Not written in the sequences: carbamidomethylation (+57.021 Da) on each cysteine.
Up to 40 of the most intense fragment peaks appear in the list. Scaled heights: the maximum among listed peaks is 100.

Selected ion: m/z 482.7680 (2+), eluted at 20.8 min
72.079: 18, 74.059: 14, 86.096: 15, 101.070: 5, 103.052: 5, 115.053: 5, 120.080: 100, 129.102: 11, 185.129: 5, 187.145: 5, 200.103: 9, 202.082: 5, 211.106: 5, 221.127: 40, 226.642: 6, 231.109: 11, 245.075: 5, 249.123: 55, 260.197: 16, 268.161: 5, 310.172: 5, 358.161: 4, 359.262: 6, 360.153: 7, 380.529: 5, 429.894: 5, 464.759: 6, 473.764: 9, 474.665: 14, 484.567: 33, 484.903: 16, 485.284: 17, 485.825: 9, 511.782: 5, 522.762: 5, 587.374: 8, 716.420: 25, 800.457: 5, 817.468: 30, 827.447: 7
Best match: FTEEVVLK [0.99]
PTMs: none
Molecular formula: C45H73N9O14
Mass error: -6.5 ppm
Cleavages seen: 5 of 7
Species: Pseudomonas taiwanensis
Order not fixed by the main ion series: E4-V5, L7-K8
Assigned peaks: 260.20 (y2); 359.26 (y3); 587.37 (y5); 716.42 (y6); 817.47 (y7); 249.12 (b2); 129.10 (y1-18); 231.11 (b2-18); 360.15 (b3-18); 221.13 (a2); 473.76 (precursor-18^2); 358.16 (int EEV); 72.08 (Imm-V); 74.06 (Imm-T); 86.10 (Imm-L/I); 120.08 (Imm-F)

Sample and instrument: Sample origin: Pseudomonas taiwanensis. Recorded for this sample: strain: VLB120; material: cells. Proteins were cut into peptides with trypsin. Instrument for these spectra: 6550 iFunnel Q-TOF LC/MS.